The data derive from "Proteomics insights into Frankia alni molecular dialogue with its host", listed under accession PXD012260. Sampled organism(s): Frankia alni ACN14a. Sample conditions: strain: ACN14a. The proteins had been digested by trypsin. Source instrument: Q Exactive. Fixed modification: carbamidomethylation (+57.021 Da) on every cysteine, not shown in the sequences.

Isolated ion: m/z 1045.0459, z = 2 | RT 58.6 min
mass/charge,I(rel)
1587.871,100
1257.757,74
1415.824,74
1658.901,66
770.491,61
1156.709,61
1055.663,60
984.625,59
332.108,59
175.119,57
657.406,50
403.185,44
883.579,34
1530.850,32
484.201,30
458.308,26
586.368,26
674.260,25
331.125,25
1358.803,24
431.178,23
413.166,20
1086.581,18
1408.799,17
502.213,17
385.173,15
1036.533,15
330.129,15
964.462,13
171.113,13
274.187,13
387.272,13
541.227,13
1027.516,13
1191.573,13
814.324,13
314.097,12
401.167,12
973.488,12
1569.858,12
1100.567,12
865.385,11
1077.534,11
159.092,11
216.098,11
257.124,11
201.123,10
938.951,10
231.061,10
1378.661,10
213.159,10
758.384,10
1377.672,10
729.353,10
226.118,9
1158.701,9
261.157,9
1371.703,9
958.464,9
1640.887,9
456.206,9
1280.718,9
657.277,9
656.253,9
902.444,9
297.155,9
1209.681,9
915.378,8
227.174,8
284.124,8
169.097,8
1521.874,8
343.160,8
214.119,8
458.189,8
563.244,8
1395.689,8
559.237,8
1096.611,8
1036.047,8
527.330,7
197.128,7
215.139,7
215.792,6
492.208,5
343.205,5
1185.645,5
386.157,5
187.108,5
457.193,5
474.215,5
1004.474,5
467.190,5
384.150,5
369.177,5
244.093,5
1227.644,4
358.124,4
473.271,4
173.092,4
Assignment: TN[Deamidated]DVAGDGTTTATILAQALVR
Probability: 0.90
Modified residues: deamidation on N2
Formula: C87H149N25O34
Mass error: +3.5 ppm
Share of listed intensity explained: 73%
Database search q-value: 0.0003
Fragment ions: 175.119 -> y(1) +R; 274.187 -> y(2) +V; 387.272 -> y(3) +L; 458.308 -> y(4) +A; 586.368 -> y(5) +Q; 657.406 -> y(6) +A; 770.491 -> y(7) +L; 883.579 -> y(8) +I; 984.625 -> y(9) +T; 1055.663 -> y(10) +A; 1156.709 -> y(11) +T; 1257.757 -> y(12) +T; 1358.803 -> y(13) +T; 1415.824 -> y(14) +G; 1530.850 -> y(15) +D; 1587.871 -> y(16) +G; 1658.901 -> y(17) +A; 332.108 -> b(3) +TN[Deamidated]D; 431.178 -> b(4) +V; 502.213 -> b(5) +A; 559.237 -> b(6) +G; 674.260 -> b(7) +D; 1569.858 -> y(16)-H2O; 1640.887 -> y(17)-H2O; 314.097 -> b(3)-H2O; 413.166 -> b(4)-H2O; 484.201 -> b(5)-H2O; 541.227 -> b(6)-H2O; 656.253 -> b(7)-H2O; 814.324 -> b(9)-H2O; 915.378 -> b(10)-H2O; 403.185 -> a(4); 1036.047 -> p-H2O^2; 1036.533 -> p-NH3^2; 171.113 -> internal-VA; 173.092 -> internal-TA; 197.128 -> internal-TI-H2O; 213.159 -> internal-LV; 215.139 -> internal-TI; 227.174 -> internal-IL; 231.061 -> internal-N[Deamidated]D; 244.093 -> internal-AGD; 330.129 -> internal-N[Deamidated]DV; 331.125 -> internal-GDGT; 343.160 -> internal-DVAG; 401.167 -> internal-N[Deamidated]DVA